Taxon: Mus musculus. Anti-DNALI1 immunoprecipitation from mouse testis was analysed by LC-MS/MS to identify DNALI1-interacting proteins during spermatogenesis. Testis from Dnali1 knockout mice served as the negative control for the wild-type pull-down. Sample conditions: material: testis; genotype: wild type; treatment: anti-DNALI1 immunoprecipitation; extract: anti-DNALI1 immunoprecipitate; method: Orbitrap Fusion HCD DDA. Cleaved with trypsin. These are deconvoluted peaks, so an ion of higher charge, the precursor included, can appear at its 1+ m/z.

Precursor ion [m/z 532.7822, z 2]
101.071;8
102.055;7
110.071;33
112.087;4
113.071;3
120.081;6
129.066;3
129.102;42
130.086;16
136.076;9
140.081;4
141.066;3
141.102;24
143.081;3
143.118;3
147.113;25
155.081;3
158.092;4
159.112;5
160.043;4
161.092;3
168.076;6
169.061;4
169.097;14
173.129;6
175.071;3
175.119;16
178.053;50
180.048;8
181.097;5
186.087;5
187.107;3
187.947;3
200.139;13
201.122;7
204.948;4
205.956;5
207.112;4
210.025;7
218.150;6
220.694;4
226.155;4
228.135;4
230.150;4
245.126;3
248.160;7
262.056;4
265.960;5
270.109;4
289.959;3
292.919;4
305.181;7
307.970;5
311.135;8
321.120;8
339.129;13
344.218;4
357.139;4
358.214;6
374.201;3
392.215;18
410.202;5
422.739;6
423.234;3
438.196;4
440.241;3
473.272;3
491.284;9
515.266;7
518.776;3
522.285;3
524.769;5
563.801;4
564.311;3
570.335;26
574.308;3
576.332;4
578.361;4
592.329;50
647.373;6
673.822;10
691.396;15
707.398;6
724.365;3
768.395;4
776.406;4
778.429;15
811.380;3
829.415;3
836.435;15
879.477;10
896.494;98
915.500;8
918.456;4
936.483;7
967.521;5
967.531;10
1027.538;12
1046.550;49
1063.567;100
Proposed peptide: QGTSVTVSSAK (99%)
PTMs: none | Elemental formula: C43H77N13O18 | Calculated mass: 1063.5510 Da | Precursor mass error: -1.0 ppm | Bonds covered: 9 of 10 | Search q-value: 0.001 | Precursor neutral mass: 1063.550 Da
Identified fragments: y1 at 147.113; y2 at 218.150; y3 at 305.181; y4 at 392.215; y5 at 491.284; y6 at 592.329; y7 at 691.396; y8 at 778.429; y9 at 879.477; y9^2+ at 440.241; b2 at 186.087; b10 at 918.456; y1-18 at 129.102; y1-17 at 130.086; y2-18 at 200.139; y2-17 at 201.122; y4-18 at 374.201; y5-18 at 473.272; b2-18 at 168.076; b2-17 at 169.061; b3-17 at 270.109; b4-17 at 357.139; a1 at 101.071; a2 at 158.092